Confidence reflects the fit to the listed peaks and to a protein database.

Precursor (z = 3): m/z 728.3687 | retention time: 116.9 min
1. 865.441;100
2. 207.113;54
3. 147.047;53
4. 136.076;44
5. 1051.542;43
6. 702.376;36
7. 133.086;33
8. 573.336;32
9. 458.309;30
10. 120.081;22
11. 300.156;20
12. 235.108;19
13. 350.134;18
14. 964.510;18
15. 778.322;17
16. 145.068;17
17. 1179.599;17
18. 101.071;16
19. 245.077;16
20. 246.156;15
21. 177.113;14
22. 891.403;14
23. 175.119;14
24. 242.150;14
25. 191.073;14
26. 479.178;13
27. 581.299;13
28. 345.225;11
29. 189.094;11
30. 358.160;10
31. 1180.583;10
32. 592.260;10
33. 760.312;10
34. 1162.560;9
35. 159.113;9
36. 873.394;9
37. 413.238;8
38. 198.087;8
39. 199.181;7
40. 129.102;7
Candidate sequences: no reliable match

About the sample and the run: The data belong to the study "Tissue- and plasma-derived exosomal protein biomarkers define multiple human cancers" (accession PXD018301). Species in the dataset: Homo sapiens and Mus musculus. Digestion of the proteins employed trypsin. The spectra were recorded with HCD fragmentation.